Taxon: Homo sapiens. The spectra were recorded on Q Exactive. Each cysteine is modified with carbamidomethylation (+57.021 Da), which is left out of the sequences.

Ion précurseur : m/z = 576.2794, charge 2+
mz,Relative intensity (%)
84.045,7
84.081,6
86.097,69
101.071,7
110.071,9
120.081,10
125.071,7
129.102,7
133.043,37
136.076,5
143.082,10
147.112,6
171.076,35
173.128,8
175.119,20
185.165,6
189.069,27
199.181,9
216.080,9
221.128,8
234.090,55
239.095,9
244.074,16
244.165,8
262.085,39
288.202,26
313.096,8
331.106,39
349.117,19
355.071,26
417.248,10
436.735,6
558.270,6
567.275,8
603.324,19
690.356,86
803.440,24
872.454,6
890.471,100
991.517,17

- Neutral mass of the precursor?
  1150.544 Da, obtained as 2 × (m/z − 1.00728).

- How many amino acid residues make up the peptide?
  It contains 9 residues.

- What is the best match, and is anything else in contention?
    CTSISWELR: 99%

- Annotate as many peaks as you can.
  84.045: immonium E-H2O, 86.097: immonium L/I, 133.043: a(1), 175.119: y(1), 234.090: a(2), 244.074: b(2)-H2O, 262.085: b(2), 288.202: y(2), 331.106: b(3)-H2O, 349.117: b(3), 417.248: y(3), 436.735: y(7)-H2O++, 567.275: precursor-H2O++, 603.324: y(4), 690.356: y(5), 803.440: y(6), 872.454: y(7)-H2O, 890.471: y(7), 991.517: y(8)

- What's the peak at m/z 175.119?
  m/z 175.119 is identified as y(1), representing the last residue (R), charge 1+.

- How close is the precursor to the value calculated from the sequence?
  Calculated m/z: 576.2793; error: +0.1 ppm.

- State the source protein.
  GPI-anchor transamidase component PIGT (PIGT, Q969N2), residues 231 to 239.